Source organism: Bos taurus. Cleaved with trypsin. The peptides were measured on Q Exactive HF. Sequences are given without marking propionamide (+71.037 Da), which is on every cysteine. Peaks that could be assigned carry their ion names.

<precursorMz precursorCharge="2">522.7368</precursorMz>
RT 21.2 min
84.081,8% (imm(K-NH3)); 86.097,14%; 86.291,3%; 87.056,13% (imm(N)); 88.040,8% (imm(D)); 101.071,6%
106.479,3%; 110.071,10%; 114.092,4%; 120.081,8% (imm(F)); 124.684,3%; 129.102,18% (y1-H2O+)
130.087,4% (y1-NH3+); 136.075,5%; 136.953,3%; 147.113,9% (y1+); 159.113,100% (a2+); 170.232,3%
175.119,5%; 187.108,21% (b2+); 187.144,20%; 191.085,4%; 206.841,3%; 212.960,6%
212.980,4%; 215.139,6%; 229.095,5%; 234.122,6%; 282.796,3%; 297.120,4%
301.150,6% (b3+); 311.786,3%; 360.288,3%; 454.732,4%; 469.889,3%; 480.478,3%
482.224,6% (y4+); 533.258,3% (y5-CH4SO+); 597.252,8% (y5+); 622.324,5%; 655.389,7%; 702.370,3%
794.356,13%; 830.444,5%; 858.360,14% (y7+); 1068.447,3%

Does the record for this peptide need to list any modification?
Yes, record oxidation on M6.

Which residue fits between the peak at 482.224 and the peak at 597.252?
A gap of 115.028 fits aspartate (D), residue mass 115.027.

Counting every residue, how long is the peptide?
9 residues in total.

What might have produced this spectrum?
SVNFDM(+15.99)TSK (prob. 0.99)

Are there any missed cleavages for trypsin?
No missed cleavages.

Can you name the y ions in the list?
y1, y4, y5 and y7.

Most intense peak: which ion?
m/z: 159.113 | Ion: a2+ | Description: the first 2 residues (SV), charge 1+, minus CO

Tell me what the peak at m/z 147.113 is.
For m/z 147.113, the assignment is y1+: the last residue (K), charge 1+.